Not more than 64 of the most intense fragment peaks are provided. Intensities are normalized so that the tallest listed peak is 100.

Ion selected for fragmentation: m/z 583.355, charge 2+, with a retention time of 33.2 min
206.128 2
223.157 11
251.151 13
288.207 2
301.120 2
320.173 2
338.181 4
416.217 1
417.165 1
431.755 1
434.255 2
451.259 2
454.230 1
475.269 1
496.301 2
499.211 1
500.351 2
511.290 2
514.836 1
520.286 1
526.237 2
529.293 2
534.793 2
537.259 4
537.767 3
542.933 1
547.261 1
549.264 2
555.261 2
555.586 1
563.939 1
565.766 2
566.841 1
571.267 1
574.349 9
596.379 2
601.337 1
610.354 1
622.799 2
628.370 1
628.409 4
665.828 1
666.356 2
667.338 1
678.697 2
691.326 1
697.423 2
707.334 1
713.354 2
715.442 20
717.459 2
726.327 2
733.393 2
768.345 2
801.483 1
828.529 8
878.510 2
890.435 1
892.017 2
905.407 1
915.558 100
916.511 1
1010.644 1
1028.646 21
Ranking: {"HISISQLVLR": 0.99}
Mods: none | Molecular formula: C52H92N16O14 | Share of listed intensity explained: 74% | Backbone bonds with an ion: 8 of 9 | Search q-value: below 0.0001 | Source protein: General stress protein 69 (yhdN_3, A0AAC9D145) | Residues: 271-280 | Measured neutral mass: 1164.695 Da
Assignments:
- 288.207: y(2)
- 500.351: y(4)
- 628.409: y(5)
- 715.442: y(6)
- 828.529: y(7)
- 915.558: y(8)
- 1028.646: y(9)
- 514.836: y(9)²⁺
- 251.151: b(2)
- 338.181: b(3)
- 451.259: b(4)
- 666.356: b(6)
- 878.510: b(8)
- 496.301: b(9)²⁺
- 697.423: y(6)-H2O
- 1010.644: y(9)-H2O
- 320.173: b(3)-H2O
- 520.286: b(5)-H2O
- 223.157: a(2)
- 574.349: precursor-H2O²⁺

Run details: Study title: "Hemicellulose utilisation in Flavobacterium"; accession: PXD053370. The sample derives from Flavobacterium sp. F52. Recorded for this sample: material: whole cells; medium: minimal A medium with glucose. Enzyme: trypsin. Tandem mass spectra were obtained on Orbitrap Fusion.